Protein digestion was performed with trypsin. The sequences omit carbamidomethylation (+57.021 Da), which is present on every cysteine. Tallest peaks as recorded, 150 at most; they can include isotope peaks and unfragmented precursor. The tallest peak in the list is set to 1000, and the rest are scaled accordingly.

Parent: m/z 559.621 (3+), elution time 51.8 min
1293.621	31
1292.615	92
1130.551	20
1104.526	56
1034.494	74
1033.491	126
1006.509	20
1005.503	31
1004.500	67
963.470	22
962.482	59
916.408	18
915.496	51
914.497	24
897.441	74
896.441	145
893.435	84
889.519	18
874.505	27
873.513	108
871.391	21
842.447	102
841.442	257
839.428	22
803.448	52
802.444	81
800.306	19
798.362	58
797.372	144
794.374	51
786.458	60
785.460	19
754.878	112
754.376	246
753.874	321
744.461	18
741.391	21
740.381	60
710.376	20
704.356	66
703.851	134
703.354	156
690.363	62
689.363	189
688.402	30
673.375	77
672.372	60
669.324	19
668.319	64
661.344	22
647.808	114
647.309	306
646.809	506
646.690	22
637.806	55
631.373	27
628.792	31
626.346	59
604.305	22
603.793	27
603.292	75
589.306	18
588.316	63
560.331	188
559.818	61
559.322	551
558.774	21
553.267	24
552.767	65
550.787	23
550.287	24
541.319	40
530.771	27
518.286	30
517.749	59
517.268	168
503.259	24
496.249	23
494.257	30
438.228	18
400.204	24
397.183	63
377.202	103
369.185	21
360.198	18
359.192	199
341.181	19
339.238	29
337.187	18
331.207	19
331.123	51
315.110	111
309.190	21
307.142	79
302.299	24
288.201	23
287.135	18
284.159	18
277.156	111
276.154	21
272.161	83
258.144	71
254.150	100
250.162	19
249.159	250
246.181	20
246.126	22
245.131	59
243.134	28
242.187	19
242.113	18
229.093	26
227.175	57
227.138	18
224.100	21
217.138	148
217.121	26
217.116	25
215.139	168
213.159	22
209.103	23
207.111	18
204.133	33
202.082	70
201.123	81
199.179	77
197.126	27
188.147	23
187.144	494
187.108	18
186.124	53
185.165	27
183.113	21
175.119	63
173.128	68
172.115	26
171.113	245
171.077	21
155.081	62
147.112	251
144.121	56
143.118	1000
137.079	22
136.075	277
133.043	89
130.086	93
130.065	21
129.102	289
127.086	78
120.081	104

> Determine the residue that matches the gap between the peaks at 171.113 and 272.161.
They sit 101.048 apart, and that matches threonine (T) (residue mass 101.048).

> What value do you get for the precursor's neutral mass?
Evaluating 3 × (m/z − 1.00728) gives 1675.841 Da.

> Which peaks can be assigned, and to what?
129.10 is y1-H2O, 130.07 is y2-NH3++, 130.09 is y1-NH3, 136.08 is imm(Y), 137.08 is imm(Y) iso1, 143.12 is a2, 144.12 is a2 iso1, 147.11 is y1, 171.11 is b2, 172.12 is b2 iso1, 173.13 is IS-CO internal, 183.11 is IS-H2O internal, 187.14 is IT-CO internal, 188.15 is IT-CO internal iso1, 197.13 is IT-H2O internal, 201.12 is IS internal, 209.10 is AH internal, 215.14 is IT internal, 254.15 is b3-H2O, 258.14 is y2-H2O, 272.16 is b3, 276.15 is y2, 359.19 is y3-H2O, 360.20 is y3-H2O iso1, 377.20 is y3, 397.18 is STAH internal, 552.77 is y9++, 553.27 is y9++ iso1, 603.29 is y10++, 603.79 is y10++ iso1, 626.35 is b7-H2O, 637.81 is y11-H2O++, 646.81 is y11++, 647.31 is y11++ iso1, 647.81 is y11++ iso2, 668.32 is y5, 669.32 is y5 iso1, 703.35 is y12++, 703.85 is y12++ iso1, 704.36 is y12++ iso2, 753.87 is y13++, 754.38 is y13++ iso1, 754.88 is y13++ iso2, 797.37 is y6, 896.44 is y7, 897.44 is y7 iso1, 1033.49 is y8, 1034.49 is y8 iso1, 1104.53 is y9, 1292.62 is y11, 1293.62 is y11 iso1

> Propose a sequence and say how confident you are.
GITISTAHVEYQTEK [99%]

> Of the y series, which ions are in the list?
y1, y2, y3, y5, y6, y7, y8, y9, y10, y11, y12 and y13.